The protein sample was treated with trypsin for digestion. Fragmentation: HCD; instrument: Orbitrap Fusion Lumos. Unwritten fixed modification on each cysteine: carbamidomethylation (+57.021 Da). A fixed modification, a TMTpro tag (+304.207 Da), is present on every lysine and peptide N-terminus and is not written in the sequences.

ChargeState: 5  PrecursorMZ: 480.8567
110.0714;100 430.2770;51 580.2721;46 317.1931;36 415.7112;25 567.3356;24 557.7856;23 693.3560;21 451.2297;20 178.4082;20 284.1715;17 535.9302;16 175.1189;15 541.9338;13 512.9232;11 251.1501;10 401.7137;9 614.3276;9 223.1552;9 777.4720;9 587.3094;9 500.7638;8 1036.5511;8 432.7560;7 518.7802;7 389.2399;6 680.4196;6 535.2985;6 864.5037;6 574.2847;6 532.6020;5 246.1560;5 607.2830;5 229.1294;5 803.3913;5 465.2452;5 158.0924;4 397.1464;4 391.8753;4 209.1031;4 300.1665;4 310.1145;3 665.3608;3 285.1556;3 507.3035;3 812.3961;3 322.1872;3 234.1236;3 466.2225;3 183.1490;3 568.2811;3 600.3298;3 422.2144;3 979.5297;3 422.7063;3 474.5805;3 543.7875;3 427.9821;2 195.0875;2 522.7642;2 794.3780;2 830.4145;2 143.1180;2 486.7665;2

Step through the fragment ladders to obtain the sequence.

Taking the precursor at m/z 480.8567 with its charge of 5+, we get a neutral mass of 2399.247 Da.

y series from the C-terminal end, starting value H2O + H+ (19.018):
y1 175.1189: +156.1011 = R
y2 246.1560: +71.0371 = A
y3 317.1931: +71.0371 = A
y4 430.2770: +113.0839 = L/I
y5 567.3356: +137.0586 = H
y6 680.4196: +113.0840 = L/I
y7 777.4720: +97.0524 = P
y8 864.5037: +87.0317 = S
y9 979.5297: +115.0260 = D
y10 1036.5511: +57.0214 = G
MH+ - last y ion: 1363.70 = residues not identified by this step

The b-ion series, read from the N-terminus, with a start of 1.007 (one proton):
b1 465.2452: +464.2379 = C(+57.02) with the terminal +304.21
b2 580.2721: +115.0269 = D
b3 693.3560: +113.0839 = L/I
b4 830.4145: +137.0585 = H

The complement of y 1036.5511 lies 534.30 from b 830.4145: residues not identified by this step

The steps fix CDLH<534.30>GDSPLHLAAR, where a mass stands for residues that they leave open. L stands for leucine or isoleucine, which have the same mass.

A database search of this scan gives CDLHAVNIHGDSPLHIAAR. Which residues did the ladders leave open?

Gap 534.30 -> AVNIH (534.291)
Total: 2399.245 Da calculated, 2399.247 Da from the precursor.

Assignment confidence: 0.99
Annotated peaks:
110.0714	imm(H)
158.0924	y1-NH3
175.1189	y1
195.0875	int. HG
209.1031	int. HA
223.1552	int. LH-CO
229.1294	y2-NH3
246.1560	y2
251.1501	int. LH
284.1715	y5^2+
285.1556	int. AVN
300.1665	y3-NH3
310.1145	int. HGD
317.1931	y3
322.1872	int. LHA
389.2399	y7^2+
391.8753	y11^3+
397.1464	int. HGDS
415.7112	b4^2+
422.2144	int. HAVN
430.2770	y4
432.7560	y8^2+
451.2297	b5^2+
465.2452	b1
474.5805	b10^3+
500.7638	b6^2+
512.9232	b11^3+
518.7802	y10^2+
541.9338	b12^3+
557.7856	b7^2+
567.3356	y5
574.2847	b13^3+
580.2721	b2
587.3094	y11^2+
614.3276	b8^2+
665.3608	a3
680.4196	y6
693.3560	b3
777.4720	y7
803.3913	b12-H2O^2+
812.3961	b12^2+
830.4145	b4
864.5037	y8
979.5297	y9
1036.5511	y10